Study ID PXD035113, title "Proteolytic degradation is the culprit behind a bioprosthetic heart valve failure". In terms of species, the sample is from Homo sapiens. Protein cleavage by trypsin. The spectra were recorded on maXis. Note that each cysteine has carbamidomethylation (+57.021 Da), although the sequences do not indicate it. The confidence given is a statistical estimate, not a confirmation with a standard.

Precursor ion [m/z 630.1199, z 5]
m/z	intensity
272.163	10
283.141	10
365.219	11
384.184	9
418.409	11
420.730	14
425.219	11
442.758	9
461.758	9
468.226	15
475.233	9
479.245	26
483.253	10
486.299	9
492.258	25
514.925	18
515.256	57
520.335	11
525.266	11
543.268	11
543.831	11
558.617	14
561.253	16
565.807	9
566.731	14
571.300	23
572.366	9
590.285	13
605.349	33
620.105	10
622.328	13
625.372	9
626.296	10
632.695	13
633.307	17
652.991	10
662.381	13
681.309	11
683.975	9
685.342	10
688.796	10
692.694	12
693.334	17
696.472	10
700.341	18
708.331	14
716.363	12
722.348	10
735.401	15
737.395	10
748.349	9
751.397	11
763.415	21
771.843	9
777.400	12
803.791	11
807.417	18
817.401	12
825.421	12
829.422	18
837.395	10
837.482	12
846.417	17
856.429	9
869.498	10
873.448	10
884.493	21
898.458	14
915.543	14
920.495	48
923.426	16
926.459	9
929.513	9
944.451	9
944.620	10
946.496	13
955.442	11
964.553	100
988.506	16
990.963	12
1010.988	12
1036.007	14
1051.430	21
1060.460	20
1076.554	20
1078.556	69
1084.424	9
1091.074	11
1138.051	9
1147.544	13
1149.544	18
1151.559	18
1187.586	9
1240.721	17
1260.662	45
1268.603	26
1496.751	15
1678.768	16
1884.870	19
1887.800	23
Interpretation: KVADALTNAVAHVDDMPNALSALSDLHAHK, carrying a sodium ion in place of a proton (+21.982 Da) at an undetermined site, uncertain, 40%
Neutral mass: 3145.563 Da
Identified fragments: 492.26 [y_4]; 605.35 [y_5 +L]; 807.42 [y_7 +SD]; 920.50 [y_8 +L]; 1078.56 [y_10 +SA]; 737.40 [y_14^2]; 1036.01 [y_19^2]; 1076.55 [b_11]; 514.93 [b_15^3]; 837.40 [b_16^2 +M]; 1884.87 [b_18 +PN]; 475.23 [y_4-NH3]; 988.51 [b_10-NH3]